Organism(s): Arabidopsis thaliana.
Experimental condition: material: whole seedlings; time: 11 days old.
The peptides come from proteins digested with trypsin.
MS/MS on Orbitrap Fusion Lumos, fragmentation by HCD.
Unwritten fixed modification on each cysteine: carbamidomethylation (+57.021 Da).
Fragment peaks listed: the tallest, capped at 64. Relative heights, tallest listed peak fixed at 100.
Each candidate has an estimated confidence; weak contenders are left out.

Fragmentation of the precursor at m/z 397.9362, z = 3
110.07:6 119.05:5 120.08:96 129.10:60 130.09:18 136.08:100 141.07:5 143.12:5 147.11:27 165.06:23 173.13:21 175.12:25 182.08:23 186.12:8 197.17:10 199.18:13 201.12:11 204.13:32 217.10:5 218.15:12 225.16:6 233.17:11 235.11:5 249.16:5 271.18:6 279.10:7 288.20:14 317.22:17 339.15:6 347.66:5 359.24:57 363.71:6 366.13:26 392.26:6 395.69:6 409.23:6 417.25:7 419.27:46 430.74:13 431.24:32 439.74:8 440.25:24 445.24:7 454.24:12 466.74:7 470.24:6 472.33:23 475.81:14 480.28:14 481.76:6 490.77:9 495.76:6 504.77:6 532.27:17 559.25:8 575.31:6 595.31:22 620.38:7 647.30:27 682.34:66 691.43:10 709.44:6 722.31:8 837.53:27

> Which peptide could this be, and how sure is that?
KLLPLRPGVAK
P(correct): 0.99

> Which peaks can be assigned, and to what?
147.11 = y1; 218.15 = y2; 317.22 = y3; 837.53 = y8; 419.27 = y8 2+; 475.81 = y9 2+; 129.10 = y1-H2O; 130.09 = y1-NH3; 201.12 = y2-NH3; 225.16 = b2-NH3; 392.26 = prec-NH3 3+
Probably co-isolated: GKDGSNYIALR [z=3] - 175.12 = y1; 186.12 = b2; 288.20 = y2; 359.24 = y3; 472.33 = y4; 559.25 = b6; 722.31 = b7